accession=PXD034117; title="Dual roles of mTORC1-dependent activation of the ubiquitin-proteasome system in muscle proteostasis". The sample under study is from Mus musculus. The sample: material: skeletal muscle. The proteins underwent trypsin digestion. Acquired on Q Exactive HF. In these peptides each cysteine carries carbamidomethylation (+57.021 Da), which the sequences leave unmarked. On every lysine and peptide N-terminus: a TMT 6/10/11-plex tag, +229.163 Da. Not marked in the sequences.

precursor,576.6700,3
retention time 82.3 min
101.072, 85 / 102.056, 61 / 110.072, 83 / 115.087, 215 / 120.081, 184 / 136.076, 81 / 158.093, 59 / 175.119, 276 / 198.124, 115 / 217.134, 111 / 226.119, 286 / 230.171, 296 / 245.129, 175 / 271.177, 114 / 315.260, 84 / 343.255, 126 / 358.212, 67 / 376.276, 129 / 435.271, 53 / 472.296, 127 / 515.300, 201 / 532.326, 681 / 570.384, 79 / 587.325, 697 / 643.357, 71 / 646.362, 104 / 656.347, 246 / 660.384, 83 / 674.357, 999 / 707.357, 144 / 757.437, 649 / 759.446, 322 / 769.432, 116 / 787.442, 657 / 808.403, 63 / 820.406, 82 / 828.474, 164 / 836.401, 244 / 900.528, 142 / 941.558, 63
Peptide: LEDSLLAPQPFLR [secure]
Modifications: only the fixed ones | Elemental formula: C77[13C]4H131N18[15N]O22 | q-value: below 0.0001 | Species: Mus musculus
Labelled peaks: 175.12 is y(1) +R | 435.27 is y(3) +FL | 532.33 is y(4) +P | 660.38 is y(5) +Q | 757.44 is y(6) +P | 828.47 is y(7) +A | 941.56 is y(8) +L | 343.26 is b(1) +L | 472.30 is b(2) +E | 587.33 is b(3) +D | 674.36 is b(4) +S | 787.44 is b(5) +L | 900.53 is b(6) +L | 158.09 is y(1)-NH3 | 271.18 is y(2)-NH3 | 515.30 is y(4)-NH3 | 643.36 is y(5)-NH3 | 656.35 is b(4)-H2O | 769.43 is b(5)-H2O | 315.26 is a(1) | 646.36 is a(4) | 759.45 is a(5) | 198.12 is int PQ-CO | 217.13 is int PF-CO | 226.12 is int PQ | 245.13 is int PF | 358.21 is int PFL | 101.07 is Imm-Q | 102.06 is Imm-E | 120.08 is Imm-F | 230.17 is whole tag